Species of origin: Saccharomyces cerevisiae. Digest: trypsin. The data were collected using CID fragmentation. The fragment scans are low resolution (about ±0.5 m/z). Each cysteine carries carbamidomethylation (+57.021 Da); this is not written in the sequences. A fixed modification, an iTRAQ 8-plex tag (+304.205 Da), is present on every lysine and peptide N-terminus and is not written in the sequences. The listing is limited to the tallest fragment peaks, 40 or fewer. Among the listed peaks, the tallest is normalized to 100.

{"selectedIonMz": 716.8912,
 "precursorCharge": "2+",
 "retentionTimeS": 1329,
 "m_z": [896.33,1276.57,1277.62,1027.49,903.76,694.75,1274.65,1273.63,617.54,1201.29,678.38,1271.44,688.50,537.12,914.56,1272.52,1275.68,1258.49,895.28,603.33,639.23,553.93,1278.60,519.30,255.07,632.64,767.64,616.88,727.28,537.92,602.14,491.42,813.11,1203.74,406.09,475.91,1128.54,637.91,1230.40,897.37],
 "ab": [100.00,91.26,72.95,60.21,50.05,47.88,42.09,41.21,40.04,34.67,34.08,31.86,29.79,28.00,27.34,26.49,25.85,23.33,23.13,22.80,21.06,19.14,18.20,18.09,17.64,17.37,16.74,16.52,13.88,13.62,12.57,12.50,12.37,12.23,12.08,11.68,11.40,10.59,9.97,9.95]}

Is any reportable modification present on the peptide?
No, none.

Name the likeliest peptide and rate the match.
TITFETFGGR
Match probability: 99%
Not ruled out: n/a

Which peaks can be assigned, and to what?
b1 at 406.09, b2 at 519.30, y5 at 537.12, b3-18 at 602.14, y7 at 813.11, b5 at 896.33, b5+i at 897.37, y9 at 1027.49, b8 at 1201.29, b9 at 1258.49

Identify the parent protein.
ER degradation-enhancing alpha-mannosidase-like protein 1 (MNL1, P38888), residues 674 to 683.

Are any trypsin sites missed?
There are none.

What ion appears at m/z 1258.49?
The ion observed at m/z 1258.49 is b9. It represents the first 9 residues (TITFETFGG), charge 1+.

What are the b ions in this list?
b1, b2, b5, b8 and b9.